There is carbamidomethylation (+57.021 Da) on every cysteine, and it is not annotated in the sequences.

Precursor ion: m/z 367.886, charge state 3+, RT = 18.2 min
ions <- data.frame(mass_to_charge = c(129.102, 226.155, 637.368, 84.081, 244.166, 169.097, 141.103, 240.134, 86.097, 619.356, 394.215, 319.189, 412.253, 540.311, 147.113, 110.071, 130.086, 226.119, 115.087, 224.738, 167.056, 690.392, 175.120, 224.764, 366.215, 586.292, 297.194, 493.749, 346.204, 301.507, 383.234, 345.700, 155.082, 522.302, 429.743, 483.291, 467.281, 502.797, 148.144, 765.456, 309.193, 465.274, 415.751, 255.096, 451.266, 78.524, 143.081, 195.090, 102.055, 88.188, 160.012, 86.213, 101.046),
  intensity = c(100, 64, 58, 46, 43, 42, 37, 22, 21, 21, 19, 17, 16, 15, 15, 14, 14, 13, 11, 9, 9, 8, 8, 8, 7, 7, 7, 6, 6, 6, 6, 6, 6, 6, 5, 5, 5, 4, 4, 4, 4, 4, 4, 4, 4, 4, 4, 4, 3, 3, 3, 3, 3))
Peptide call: PAAPKPGAPAPK, probability 0.99
Modified residues: none
Elemental formula: C51H84N14O13
Calculated monoisotopic mass: 1100.6342 Da
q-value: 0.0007
Source protein: Translation initiation factor IF-2 (infB, A0ABY6IDD9)
Taxon: Streptomyces peucetius
Neutral mass: 1100.636 Da
What each peak is: y1 at 147.11; y2 at 244.17; y4 at 412.25; y5 at 483.29; y6 at 540.31; y7 at 637.37; y7(2+) at 319.19; y8 at 765.46; y8(2+) at 383.23; y10(2+) at 467.28; y11(2+) at 502.80; b2 at 169.10; b3 at 240.13; b5 at 465.27; b7 at 619.36; b8 at 690.39; b8(2+) at 345.70; b10(2+) at 429.74; y1-H2O at 129.10; y1-NH3 at 130.09; y2-H2O at 226.16; y3-H2O at 297.19; a2 at 141.10; int. AA-CO at 115.09; int. AA at 143.08; int. PG at 155.08; int. PGA at 226.12; int. PKPGA at 451.27; Imm-K-NH3 at 84.08

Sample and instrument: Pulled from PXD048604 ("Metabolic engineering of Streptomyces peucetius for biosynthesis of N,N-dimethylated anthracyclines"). Sample origin: Streptomyces peucetius subsp. caesius. Cleaved with trypsin. MS/MS on Q Exactive HF, fragmentation by HCD.